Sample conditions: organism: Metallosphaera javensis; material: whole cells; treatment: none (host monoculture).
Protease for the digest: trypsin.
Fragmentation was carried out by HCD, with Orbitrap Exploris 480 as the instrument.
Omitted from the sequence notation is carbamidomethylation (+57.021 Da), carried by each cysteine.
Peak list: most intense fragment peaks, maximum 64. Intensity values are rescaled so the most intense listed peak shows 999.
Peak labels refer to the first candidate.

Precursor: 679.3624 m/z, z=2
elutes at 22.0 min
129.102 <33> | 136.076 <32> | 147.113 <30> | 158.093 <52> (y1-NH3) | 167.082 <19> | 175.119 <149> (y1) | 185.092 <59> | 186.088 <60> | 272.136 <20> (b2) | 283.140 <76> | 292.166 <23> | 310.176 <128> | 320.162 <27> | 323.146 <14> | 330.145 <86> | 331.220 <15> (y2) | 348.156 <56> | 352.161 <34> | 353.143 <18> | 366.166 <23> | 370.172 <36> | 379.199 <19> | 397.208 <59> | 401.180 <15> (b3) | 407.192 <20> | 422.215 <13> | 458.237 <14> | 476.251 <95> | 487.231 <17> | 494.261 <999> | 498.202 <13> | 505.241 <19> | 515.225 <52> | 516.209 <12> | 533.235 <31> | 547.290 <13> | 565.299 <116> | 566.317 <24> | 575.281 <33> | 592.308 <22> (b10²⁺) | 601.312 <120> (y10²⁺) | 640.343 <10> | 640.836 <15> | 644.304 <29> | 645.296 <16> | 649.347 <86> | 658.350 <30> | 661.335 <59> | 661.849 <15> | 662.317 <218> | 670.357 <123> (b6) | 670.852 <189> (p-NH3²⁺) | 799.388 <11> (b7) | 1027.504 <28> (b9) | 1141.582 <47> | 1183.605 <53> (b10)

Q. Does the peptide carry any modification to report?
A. No modifications to list.

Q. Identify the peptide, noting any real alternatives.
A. RDEVIGEVERR, probability 0.99

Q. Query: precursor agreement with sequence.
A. Calculation gives m/z 679.3628, hence an error of -0.5 ppm.